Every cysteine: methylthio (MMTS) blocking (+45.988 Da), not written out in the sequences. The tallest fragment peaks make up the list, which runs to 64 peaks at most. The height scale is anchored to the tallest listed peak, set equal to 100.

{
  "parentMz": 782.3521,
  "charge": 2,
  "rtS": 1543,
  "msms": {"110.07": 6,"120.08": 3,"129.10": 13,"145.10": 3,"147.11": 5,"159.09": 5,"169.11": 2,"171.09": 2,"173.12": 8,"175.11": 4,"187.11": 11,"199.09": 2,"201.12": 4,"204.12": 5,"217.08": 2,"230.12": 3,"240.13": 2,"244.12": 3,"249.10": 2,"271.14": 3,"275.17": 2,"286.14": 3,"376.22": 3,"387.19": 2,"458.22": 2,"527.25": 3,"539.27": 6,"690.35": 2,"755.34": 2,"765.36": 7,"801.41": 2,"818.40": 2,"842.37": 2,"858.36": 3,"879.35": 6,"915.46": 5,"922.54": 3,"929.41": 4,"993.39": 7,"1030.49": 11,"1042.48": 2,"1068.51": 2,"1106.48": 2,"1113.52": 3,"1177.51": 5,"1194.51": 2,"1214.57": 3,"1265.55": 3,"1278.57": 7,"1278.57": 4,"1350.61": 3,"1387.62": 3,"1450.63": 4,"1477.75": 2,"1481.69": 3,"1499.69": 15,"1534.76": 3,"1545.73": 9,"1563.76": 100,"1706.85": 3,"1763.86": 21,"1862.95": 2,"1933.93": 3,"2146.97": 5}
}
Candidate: DAVTM(+15.99)DGGYVYTAGK
Match probability: 99%
Precursor error: -1.7 ppm
Intensity explained: 21%
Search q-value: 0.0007
Specificity: one end was not made by the enzyme
Residues whose order the peaks leave open: D1-V3, Y9-Y11, A13-G14
Fragment annotation:
147.11	y1
275.17	y3
376.22	y4
801.41	y7
915.46	y9
458.22	y9++
1030.49	y10
1177.51	y11
1278.57	y12
286.14	b3
387.19	b4
129.10	y1-H2O
187.11	y2-NH3
1113.52	y11-CH4SO
1214.57	y12-CH4SO

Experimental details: The sample is from Acipenser baerii. Conditions of this sample: material: seminal plasma; treatment: LH-RH injection. Proteolysis was carried out with trypsin. The peptides were measured on Orbitrap Exploris 480.